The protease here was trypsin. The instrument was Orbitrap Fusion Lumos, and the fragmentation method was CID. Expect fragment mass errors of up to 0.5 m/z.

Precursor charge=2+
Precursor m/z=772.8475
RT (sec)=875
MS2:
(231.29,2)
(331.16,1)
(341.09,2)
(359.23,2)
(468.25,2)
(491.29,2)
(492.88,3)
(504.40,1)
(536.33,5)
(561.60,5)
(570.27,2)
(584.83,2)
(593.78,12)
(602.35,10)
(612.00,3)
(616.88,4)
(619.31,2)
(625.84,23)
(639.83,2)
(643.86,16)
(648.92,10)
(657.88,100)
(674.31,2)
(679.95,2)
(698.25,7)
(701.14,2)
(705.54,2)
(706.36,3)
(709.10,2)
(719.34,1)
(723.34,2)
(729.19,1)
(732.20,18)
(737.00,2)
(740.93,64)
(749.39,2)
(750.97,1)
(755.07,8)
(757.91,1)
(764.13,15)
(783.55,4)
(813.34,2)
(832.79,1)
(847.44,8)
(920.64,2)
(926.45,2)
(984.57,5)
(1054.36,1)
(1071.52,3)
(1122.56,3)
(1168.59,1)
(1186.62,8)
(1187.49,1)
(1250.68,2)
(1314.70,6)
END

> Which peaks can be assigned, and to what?
231.29 -> y2, 359.23 -> y3, 492.88 -> b7²⁺, 536.33 -> b8²⁺, 593.78 -> b9²⁺, 602.35 -> b4-NH3, 648.92 -> b10-H2O²⁺, 657.88 -> b10²⁺, 698.25 -> y6, 706.36 -> b11²⁺, 764.13 -> precursor-H2O²⁺, 813.34 -> y7, 847.44 -> b6, 984.57 -> b7, 1071.52 -> b8, 1186.62 -> b9, 1187.49 -> b9 iso1, 1314.70 -> b10

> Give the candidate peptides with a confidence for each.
{"[+229.1629]-M[+15.9949]NGALDHSDQPD": "high, 99%"}